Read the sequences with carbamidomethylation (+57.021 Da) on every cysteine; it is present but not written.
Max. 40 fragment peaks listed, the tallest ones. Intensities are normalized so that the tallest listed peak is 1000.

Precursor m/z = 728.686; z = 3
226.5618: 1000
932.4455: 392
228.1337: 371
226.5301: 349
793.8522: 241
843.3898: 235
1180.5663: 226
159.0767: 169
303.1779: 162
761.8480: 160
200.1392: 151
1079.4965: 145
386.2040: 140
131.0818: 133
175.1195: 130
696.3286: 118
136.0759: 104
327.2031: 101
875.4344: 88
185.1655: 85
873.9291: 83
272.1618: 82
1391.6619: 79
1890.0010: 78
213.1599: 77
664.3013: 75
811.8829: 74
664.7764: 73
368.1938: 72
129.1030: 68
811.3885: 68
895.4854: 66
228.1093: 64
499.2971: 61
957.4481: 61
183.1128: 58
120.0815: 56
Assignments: 175.1195 = y1 +R, 303.1779 = y3 +GA, 875.4344 = y8, 932.4455 = y9 +G, 1180.5663 = y11 +TF, 664.3013 = y12(2+) +M[Oxidation], 793.8522 = y15(2+) +MGA, 843.3898 = y16(2+) +V, 159.0767 = b2 +SA, 272.1618 = b3 +L, 386.2040 = b4 +N, 1391.6619 = y14-CH4SO, 761.8480 = y15-CH4SO(2+), 811.3885 = y16-CH4SO(2+), 368.1938 = b4-H2O, 131.0818 = a2, 185.1655 = internal-IV-CO, 200.1392 = internal-LN-CO, 213.1599 = internal-IV, 228.1337 = internal-LN, 327.2031 = internal-NIV, 120.0815 = Imm-F, 811.8829 = y16-CH4SO(2+) 13C
Assignment: SALNIVMGAM[Oxidation]TFGEEGKEGAR [0.80] or SALNIVM[Oxidation]GAMTFGEEGKEGAR [0.20]
Protein match: NADP-dependent oxidoreductase domain-containing protein (FOMPIDRAFT_1124669, S8FCD8) | Residues: 7-27 | Measured neutral mass: 2183.036 Da

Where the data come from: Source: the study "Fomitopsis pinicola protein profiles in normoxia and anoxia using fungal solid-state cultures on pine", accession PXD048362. Organism of origin: Fomitopsis pinicola. The digesting enzyme was trypsin. Spectrometer: Orbitrap Exploris 480.